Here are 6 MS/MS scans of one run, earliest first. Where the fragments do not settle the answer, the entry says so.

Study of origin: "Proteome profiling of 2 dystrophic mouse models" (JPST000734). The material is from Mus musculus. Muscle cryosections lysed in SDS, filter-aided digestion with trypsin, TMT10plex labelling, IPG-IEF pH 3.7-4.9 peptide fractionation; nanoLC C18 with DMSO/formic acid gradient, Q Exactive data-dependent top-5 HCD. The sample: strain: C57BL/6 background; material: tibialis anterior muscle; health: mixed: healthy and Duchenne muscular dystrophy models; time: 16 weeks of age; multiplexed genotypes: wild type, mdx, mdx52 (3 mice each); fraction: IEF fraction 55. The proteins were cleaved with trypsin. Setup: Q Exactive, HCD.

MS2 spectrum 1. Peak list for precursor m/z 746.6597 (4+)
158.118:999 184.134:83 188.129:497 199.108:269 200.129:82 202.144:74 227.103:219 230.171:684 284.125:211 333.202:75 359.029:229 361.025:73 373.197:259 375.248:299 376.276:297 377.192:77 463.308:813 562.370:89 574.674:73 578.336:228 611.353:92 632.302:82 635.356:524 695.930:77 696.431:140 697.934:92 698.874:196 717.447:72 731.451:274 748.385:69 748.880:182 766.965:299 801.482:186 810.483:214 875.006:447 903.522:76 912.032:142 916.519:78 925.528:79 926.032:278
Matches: {"[TMT6plex]-K[TMT6plex]K[TMT6plex]EESTAASETPEGSQGDSK[TMT6plex] selected as M+1": 0.99}
Explained intensity: 52% | Cleavages seen: 10 of 19 | Observed mass: 2982.610 Da (M+1 peak)
Ions assigned:
158.118 999 ?
184.134 83 ?
188.129 497 ?
199.108 269 ?
200.129 82 ?
202.144 74 ?
227.103 219 ?
230.171 684 cleaved tag
284.125 211 internal PEG
333.202 75 ?
359.029 229 ?
361.025 73 ?
373.197 259 ?
375.248 299 ?
376.276 297 y1
377.192 77 ?
463.308 813 y2
562.370 89 ?
574.674 73 ?
578.336 228 y3
611.353 92 ?
632.302 82 ?
635.356 524 y4
695.930 77 b6²⁺
696.431 140 b6²⁺ 13C
697.934 92 ?
698.874 196 ?
717.447 72 ?
731.451 274 b7²⁺
748.385 69 ?
748.880 182 ?
766.965 299 b8²⁺
801.482 186 b9-H2O²⁺
810.483 214 b9²⁺
875.006 447 b10²⁺
903.522 76 ?
912.032 142 ?
916.519 78 b11-H2O²⁺
925.528 79 b11²⁺
926.032 278 b11²⁺ 13C

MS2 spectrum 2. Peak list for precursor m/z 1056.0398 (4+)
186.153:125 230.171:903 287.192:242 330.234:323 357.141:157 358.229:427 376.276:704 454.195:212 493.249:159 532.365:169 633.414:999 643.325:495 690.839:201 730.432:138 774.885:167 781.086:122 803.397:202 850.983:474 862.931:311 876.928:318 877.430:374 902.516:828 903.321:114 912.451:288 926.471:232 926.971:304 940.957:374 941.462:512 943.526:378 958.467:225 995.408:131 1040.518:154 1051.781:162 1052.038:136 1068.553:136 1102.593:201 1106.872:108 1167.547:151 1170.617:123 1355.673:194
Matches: {"[TMT6plex]-GAP[Oxidation]GDRGEAGPP[Oxidation]GPAGFAGP[Oxidation]P[Oxidation]GADGQP[Oxidation]GAK[TMT6plex]GEPGDTGVK[TMT6plex]": 0.25, "[TMT6plex]-GAP[Oxidation]GDRGEAGPP[Oxidation]GPAGFAGPP[Oxidation]GADGQP[Oxidation]GAK[TMT6plex]GEP[Oxidation]GDTGVK[TMT6plex]": 0.10}
Observed mass: 4220.130 Da
Ions assigned, assuming the first:
186.153 125 ?
230.171 903 cleaved tag
287.192 242 b1
330.234 323 a2
357.141 157 internal AP[Oxidation]GD
358.229 427 b2
376.276 704 y1
454.195 212 ?
493.249 159 b8²⁺
532.365 169 y3
633.414 999 y4
643.325 495 b5
690.839 201 b13²⁺
730.432 138 y5-H2O
774.885 167 b15²⁺
781.086 122 ?
803.397 202 b16²⁺
850.983 474 ?
862.931 311 ?
876.928 318 b17²⁺
877.430 374 b17²⁺ 13C
902.516 828 y7
903.321 114 ?
912.451 288 b18²⁺
926.471 232 ?
926.971 304 ?
940.957 374 b19²⁺
941.462 512 b19²⁺ 13C
943.526 378 ?
958.467 225 ?
995.408 131 ?
1040.518 154 ?
1051.781 162 precursor-NH3⁴⁺
1052.038 136 precursor-NH3⁴⁺ 13C
1068.553 136 ?
1102.593 201 ?
1106.872 108 ?
1167.547 151 ?
1170.617 123 ?
1355.673 194 ?

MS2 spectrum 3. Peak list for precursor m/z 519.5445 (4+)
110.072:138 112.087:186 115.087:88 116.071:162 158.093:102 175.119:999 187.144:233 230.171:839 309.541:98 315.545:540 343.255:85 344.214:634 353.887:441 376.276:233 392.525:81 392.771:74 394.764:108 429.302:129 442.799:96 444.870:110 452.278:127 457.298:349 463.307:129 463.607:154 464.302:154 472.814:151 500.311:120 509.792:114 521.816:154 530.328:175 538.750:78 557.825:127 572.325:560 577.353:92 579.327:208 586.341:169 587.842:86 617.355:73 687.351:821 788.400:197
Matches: {"[TMT6plex]-NLDDTIDDE[Methyl]K[TMT6plex]LRR": 0.75, "[TMT6plex]-NLDDTIDDEK[TMT6plex]LR[Methyl]R": 0.10}
Species: Mus musculus | Observed mass: 2074.149 Da
Ions assigned, assuming the first:
110.072 138 ?
112.087 186 imm. R-NH3
115.087 88 ?
116.071 162 ?
158.093 102 y1-NH3
175.119 999 y1
187.144 233 ?
230.171 839 cleaved tag
309.541 98 ?
315.545 540 y5³⁺
343.255 85 ?
344.214 634 b1
353.887 441 y6³⁺
376.276 233 ?
392.525 81 ?
392.771 74 y4-NH3²⁺
394.764 108 ?
429.302 129 a2
442.799 96 ?
444.870 110 ?
452.278 127 ?
457.298 349 b2
463.307 129 ?
463.607 154 y9³⁺
464.302 154 y5-NH3²⁺
472.814 151 y5²⁺
500.311 120 ?
509.792 114 ?
521.816 154 y6-NH3²⁺
530.328 175 y6²⁺
538.750 78 ?
557.825 127 ?
572.325 560 b3
577.353 92 ?
579.327 208 y7-NH3²⁺
586.341 169 ?
587.842 86 y7²⁺
617.355 73 ?
687.351 821 b4
788.400 197 b5

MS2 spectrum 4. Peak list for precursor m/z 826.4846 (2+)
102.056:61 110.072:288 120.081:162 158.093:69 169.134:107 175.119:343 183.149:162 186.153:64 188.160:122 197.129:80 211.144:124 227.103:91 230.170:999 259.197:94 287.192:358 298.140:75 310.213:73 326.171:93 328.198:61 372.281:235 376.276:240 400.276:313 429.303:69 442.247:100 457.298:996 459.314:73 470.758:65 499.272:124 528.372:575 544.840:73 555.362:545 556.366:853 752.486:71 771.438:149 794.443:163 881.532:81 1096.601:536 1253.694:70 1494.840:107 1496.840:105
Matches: {"[TMT6plex]-GLGVPVESEPIVAR": 0.99}
Precursor mass error: +2.4 ppm | Explained intensity: 80% | Cleavages seen: 8 of 13 | Species: Mus musculus | Observed mass: 1650.955 Da | Specificity: one end was not made by the enzyme
Ions assigned:
102.056 61 imm. E
110.072 288 ?
120.081 162 ?
158.093 69 y1-NH3
169.134 107 internal VP-CO
175.119 343 y1
183.149 162 internal PI-CO
186.153 64 ?
188.160 122 ?
197.129 80 internal VP
211.144 124 internal PI
227.103 91 internal EP
230.170 999 cleaved tag
259.197 94 a1
287.192 358 b1
298.140 75 ?
310.213 73 internal PIV
326.171 93 internal PVE
328.198 61 y3-NH3
372.281 235 a2
376.276 240 ?
400.276 313 b2
429.303 69 a3
442.247 100 ?
457.298 996 b3
459.314 73 ?
470.758 65 ?
499.272 124 ?
528.372 575 a4
544.840 73 ?
555.362 545 y5
556.366 853 b4
752.486 71 b6
771.438 149 y7
794.443 163 ?
881.532 81 b7
1096.601 536 y10
1253.694 70 ?
1494.840 107 ?
1496.840 105 ?

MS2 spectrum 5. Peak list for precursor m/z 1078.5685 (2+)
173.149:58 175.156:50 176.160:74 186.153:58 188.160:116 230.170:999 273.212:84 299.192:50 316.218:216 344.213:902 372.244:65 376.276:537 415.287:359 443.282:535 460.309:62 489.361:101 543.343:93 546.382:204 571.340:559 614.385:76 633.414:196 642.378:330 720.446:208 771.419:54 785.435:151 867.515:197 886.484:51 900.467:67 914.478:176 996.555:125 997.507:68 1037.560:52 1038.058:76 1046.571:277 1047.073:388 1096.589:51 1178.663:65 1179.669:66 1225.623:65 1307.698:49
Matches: {"[TMT6plex]-NVQAE[Methyl]EM[Oxidation]VEFSSGLK[TMT6plex]": 0.65, "[TMT6plex]-NVQAEE[Methyl]M[Oxidation]VEFSSGLK[TMT6plex]": 0.20}
Species: Mus musculus | Observed mass: 2155.122 Da
Ions assigned, assuming the first:
173.149 58 ?
175.156 50 ?
176.160 74 ?
186.153 58 ?
188.160 116 ?
230.170 999 cleaved tag
273.212 84 ?
299.192 50 ?
316.218 216 a1
344.213 902 b1
372.244 65 ?
376.276 537 y1
415.287 359 a2
443.282 535 b2
460.309 62 ?
489.361 101 y2
543.343 93 a3
546.382 204 y3
571.340 559 b3
614.385 76 a4
633.414 196 y4
642.378 330 b4
720.446 208 y5
771.419 54 ?
785.435 151 b5
867.515 197 y6
886.484 51 a6
900.467 67 ?
914.478 176 b6
996.555 125 y7
997.507 68 ?
1037.560 52 ?
1038.058 76 ?
1046.571 277 precursor-CH4SO²⁺
1047.073 388 precursor-CH4SO²⁺ 13C
1096.589 51 b8-CH4SO
1178.663 65 y9-CH4SO
1179.669 66 y9-CH4SO 13C
1225.623 65 b9-CH4SO
1307.698 49 y10-CH4SO

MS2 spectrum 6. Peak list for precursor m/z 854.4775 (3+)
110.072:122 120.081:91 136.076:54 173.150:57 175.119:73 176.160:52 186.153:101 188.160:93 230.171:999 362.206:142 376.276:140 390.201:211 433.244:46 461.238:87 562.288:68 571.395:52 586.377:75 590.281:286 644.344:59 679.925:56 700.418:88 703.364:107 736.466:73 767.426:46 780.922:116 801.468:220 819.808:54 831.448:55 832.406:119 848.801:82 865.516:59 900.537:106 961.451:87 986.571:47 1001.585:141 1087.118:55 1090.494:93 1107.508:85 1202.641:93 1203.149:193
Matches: {"[TMT6plex]-C[Carbamidomethyl]AELEEELK[TMT6plex]TVTNN[Ammonia-loss]LK[TMT6plex]": 0.55, "[TMT6plex]-C[Carbamidomethyl]AELEEELK[TMT6plex]TVTN[Ammonia-loss]NLK[TMT6plex]": 0.15}
Observed mass: 2560.411 Da
Ions assigned, assuming the first:
110.072 122 ?
120.081 91 ?
136.076 54 ?
173.150 57 ?
175.119 73 ?
176.160 52 ?
186.153 101 ?
188.160 93 ?
230.171 999 cleaved tag
362.206 142 a1
376.276 140 y1
390.201 211 b1
433.244 46 a2
461.238 87 b2
562.288 68 a3
571.395 52 ?
586.377 75 y3
590.281 286 b3
644.344 59 ?
679.925 56 y8²⁺
700.418 88 y4
703.364 107 b4
736.466 73 y9²⁺
767.426 46 ?
780.922 116 b9²⁺
801.468 220 y5
819.808 54 ?
831.448 55 b10²⁺
832.406 119 b5
848.801 82 precursor-NH3³⁺
865.516 59 y11²⁺
900.537 106 y6
961.451 87 b6
986.571 47 y13²⁺
1001.585 141 y7
1087.118 55 ?
1090.494 93 b7
1107.508 85 ?
1202.641 93 ?
1203.149 193 ?